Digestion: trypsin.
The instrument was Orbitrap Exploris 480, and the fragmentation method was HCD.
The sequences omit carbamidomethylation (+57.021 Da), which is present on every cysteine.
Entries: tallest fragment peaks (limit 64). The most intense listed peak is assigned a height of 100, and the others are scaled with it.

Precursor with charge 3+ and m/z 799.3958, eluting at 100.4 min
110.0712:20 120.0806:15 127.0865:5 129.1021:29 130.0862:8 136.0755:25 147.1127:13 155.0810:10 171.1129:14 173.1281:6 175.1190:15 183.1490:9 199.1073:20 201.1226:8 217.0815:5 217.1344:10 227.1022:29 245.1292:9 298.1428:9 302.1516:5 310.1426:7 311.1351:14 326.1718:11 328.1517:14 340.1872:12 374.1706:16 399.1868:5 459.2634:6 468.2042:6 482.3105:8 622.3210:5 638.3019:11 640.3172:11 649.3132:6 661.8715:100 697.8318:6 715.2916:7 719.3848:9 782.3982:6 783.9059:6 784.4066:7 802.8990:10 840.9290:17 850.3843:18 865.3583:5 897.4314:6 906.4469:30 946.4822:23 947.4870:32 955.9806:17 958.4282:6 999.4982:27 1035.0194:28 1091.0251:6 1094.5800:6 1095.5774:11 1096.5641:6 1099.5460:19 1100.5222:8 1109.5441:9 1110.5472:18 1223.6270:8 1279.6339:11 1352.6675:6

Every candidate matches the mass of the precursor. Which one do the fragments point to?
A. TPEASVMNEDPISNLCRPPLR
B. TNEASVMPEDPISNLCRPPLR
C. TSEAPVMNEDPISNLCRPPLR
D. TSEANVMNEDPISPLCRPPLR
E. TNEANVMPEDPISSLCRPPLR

A (TPEASVMNEDPISNLCRPPLR). b and y ions matched in the spectrum: 14 for A, 7 for B, 8 for C, 3 for D and 3 for E.

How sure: almost certain, 99%
Peak identities: y1 175.1190; y4 482.3105; y11++ 661.8715; y12++ 719.3848; y13++ 783.9059; y14++ 840.9290; y15++ 906.4469; y16++ 955.9806; y17++ 999.4982; y18++ 1035.0194; y19++ 1099.5460; b2 199.1073; b3 328.1517; b4 399.1868; y9-H2O 1094.5800; y9-NH3 1095.5774; y19-NH3++ 1091.0251; b3-H2O 310.1426; b5-H2O 468.2042; a2 171.1129; internal IS-CO 173.1281; internal IS 201.1226; internal PE 227.1022; internal DPI 326.1718; y13++ isotope 784.4066